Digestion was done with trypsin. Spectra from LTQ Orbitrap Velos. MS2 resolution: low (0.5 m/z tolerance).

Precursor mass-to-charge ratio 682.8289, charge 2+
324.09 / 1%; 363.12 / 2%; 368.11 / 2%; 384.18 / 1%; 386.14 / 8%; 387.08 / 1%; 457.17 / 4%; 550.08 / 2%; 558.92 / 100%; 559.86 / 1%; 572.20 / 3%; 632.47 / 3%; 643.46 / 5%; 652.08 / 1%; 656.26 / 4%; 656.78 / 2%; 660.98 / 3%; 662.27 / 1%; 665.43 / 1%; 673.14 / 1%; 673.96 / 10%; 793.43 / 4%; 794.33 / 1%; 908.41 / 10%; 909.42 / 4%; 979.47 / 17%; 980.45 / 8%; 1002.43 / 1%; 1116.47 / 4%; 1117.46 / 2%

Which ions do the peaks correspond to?
363.12	y3 +SEK
793.43	y7
908.41	y8 +D
979.47	y9 +A
1116.47	y10 +H
558.92	y10(2+)
632.47	y11(2+) +F
386.14	b3 +TFH
457.17	b4 +A
572.20	b5 +D
1002.43	b9
662.27	y6-18
368.11	b3-18
673.96	p-18(2+)
387.08	b3 13C
794.33	y7 13C
909.42	y8 13C
980.45	y9 13C
1117.46	y10 13C

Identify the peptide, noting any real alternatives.
TFHADICTLSEK
How sure: almost certain
Other contenders: -

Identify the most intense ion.
m/z 558.92 is y10(2+): the last 10 residues (HADICTLSEK), charge 2+.

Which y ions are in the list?
y3, y7, y8, y9, y10 and y11.

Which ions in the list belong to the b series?
b3, b4, b5 and b9.

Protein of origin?
Albumin (ALB, P02768), residues 532 to 543.